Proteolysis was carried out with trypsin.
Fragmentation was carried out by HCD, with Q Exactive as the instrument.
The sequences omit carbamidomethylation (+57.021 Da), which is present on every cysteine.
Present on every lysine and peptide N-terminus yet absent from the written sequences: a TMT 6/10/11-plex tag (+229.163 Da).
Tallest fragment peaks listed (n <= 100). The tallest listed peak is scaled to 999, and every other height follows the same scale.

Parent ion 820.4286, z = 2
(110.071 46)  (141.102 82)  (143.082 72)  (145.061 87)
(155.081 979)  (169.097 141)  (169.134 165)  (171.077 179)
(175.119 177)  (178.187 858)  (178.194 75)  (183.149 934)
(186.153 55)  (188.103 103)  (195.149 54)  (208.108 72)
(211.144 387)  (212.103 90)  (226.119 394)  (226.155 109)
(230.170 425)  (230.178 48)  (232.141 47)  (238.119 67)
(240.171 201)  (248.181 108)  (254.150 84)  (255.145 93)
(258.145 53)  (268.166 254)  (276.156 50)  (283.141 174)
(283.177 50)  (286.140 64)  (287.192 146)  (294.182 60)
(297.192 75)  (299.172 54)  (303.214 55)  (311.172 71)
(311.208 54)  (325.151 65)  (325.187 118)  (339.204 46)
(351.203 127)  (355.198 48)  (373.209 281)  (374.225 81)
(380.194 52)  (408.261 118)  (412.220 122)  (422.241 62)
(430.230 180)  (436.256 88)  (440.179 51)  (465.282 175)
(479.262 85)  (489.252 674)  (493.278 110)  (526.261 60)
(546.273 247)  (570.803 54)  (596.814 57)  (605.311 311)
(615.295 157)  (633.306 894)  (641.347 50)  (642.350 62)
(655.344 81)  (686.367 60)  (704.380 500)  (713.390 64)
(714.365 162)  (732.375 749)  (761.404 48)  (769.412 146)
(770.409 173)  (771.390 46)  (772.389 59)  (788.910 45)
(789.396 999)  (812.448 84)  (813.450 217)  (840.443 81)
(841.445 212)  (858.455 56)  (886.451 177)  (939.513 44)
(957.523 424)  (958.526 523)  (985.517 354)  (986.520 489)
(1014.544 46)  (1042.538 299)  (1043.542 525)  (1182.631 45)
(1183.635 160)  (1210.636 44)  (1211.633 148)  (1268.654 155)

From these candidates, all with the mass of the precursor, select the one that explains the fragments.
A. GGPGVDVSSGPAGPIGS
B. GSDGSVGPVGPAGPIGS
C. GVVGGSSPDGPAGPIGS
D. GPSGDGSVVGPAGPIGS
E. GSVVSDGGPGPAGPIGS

Choice B (GSDGSVGPVGPAGPIGS).

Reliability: very high, 99%
Fragment ions:
ion	m/z
y2-H2O	145.06
int(GPA)	226.12
cleaved tag	230.17
int(VGP)	254.15
y3-H2O	258.15
int(GPI)	268.17
y3	276.16
int(GPAG)	283.14
b1	287.19
int(GPVG)	311.17
int(VGPA)	325.19
int(AGPI)	339.20
int(PVGP)	351.20
y4-H2O	355.20
y4	373.21
b2	374.23
y5-H2O	412.22
int(PVGPA)	422.24
y5	430.23
int(PAGPI)	436.26
int(PVGPAG)	479.26
b3	489.25
int(PAGPIG)	493.28
b4	546.27
a5	605.31
b5-H2O	615.30
b5	633.31
y8	655.34
a6	704.38
b6-H2O	714.37
b6	732.38
a7	761.40
b7-H2O	771.39
b7	789.40
a8	858.46
b8	886.45
a9	957.52
b9	985.52
a10	1014.54
b10	1042.54
a12	1182.63
b12	1210.64